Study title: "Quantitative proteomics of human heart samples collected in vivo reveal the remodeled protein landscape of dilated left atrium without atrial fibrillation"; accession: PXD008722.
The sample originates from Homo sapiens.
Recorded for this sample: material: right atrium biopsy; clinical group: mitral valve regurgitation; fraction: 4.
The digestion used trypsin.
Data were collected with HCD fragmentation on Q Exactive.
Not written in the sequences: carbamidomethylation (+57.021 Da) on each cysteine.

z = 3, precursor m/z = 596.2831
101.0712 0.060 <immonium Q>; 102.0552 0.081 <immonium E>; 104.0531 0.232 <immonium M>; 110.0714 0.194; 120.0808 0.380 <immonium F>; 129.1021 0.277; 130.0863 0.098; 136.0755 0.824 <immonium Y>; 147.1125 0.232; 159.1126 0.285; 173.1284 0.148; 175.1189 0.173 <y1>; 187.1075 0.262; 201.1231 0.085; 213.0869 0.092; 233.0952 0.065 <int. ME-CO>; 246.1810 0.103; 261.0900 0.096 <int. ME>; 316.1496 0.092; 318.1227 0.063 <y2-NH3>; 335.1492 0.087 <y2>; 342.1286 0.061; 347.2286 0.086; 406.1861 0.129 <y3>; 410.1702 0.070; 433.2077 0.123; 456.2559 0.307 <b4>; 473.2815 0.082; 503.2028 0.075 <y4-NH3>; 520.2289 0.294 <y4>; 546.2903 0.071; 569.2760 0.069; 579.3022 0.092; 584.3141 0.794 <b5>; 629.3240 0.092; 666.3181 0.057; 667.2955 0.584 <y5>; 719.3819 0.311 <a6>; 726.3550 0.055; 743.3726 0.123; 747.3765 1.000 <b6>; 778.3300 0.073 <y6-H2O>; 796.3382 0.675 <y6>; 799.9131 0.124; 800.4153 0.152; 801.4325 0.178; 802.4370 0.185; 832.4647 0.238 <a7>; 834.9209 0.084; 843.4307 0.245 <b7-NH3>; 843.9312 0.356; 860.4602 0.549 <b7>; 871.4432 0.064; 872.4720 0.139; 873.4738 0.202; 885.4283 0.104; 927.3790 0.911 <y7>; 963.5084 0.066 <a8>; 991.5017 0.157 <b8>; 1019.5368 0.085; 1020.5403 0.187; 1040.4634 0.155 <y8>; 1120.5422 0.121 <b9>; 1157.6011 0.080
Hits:
1. RALDQYLMEFNACR | 99%
PTMs: only the fixed ones
Chemical formula: C76H119N23O23S2
Theoretical neutral mass: 1785.8291 Da
Mass error: -0.9 ppm
Cleavages seen: 10 of 13
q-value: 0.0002
Source protein: Complement component C8 alpha chain (C8A, P07357)
Protein positions: 485-498
Taxon: Homo sapiens
Neutral mass: 1785.827 Da
Further peaks fit a co-eluting peptide: VSLDVNHFAPDELTVK (3+), giving 147.1125 is y1, 187.1075 is b2, 246.1810 is y2, 347.2286 is y3, 801.4325 is y7, 872.4720 is y8, 1019.5368 is y9